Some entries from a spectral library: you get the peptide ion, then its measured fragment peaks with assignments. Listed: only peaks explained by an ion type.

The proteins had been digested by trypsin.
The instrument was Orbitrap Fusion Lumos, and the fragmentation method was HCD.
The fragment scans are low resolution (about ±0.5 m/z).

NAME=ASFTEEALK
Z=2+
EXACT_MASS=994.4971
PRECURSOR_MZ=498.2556
(925.53, 13) = y8+ isotope
(924.53, 21) = y8+
(906.50, 7) = y8-H2O+
(838.45, 37) = y7+ isotope
(837.50, 61) = y7+
(819.48, 8) = y7-H2O+
(691.40, 44) = y6+ isotope
(690.43, 100) = y6+
(672.45, 5) = y6-H2O+
(647.34, 6) = b6-H2O+
(590.38, 15) = y5+ isotope
(589.39, 39) = y5+
(571.38, 5) = y5-H2O+
(461.29, 5) = y4+ isotope
(460.36, 22) = y4+
(453.89, 21) = y8-H2O++
(442.33, 4) = y4-H2O+
(419.41, 13) = y7++
(410.35, 17) = y7-H2O++
(331.29, 14) = y3+
(288.20, 8) = b3-H2O+
(260.24, 15) = y2+
(159.10, 21) = b2+
Estimated probability: 99%

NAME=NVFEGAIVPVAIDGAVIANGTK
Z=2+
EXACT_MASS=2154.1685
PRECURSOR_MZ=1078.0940
(1539.01, 9) = y16+ isotope
(1537.98, 11) = y16+
(1425.90, 23) = y15+ isotope
(1424.89, 29) = y15+
(1326.78, 80) = y14+ isotope
(1325.81, 100) = y14+
(1308.77, 11) = b13-NH3+ or y14-NH3+
(1130.66, 7) = y12+ isotope
(1129.67, 10) = y12+
(1059.68, 5) = y11+ isotope
(1058.60, 7) = y11+
(946.54, 5) = y10+ isotope
(945.54, 9) = y10+
(830.52, 29) = b8+ or y9+
(732.46, 8) = b7+ isotope
(731.47, 19) = b7+
(715.34, 4) = b7-NH3+ isotope
(714.41, 10) = b7-NH3+
(713.37, 4) = b7-H2O+
(702.49, 9) = y7+
(619.36, 13) = b6+ isotope
(618.36, 36) = b6+
(604.37, 4) = y6+ isotope
(603.38, 15) = y6+
(602.32, 6) = b6-NH3+ isotope
(601.31, 16) = b6-NH3+
(600.37, 5) = b6-H2O+
(590.34, 9) = a6+
(547.29, 4) = b5+
(519.26, 4) = a5+
(490.28, 16) = y5+ or b4+
(361.23, 9) = b3+
(343.22, 5) = b3-H2O+
(214.11, 11) = b2+
(186.11, 10) = a2+
Estimated probability: 99%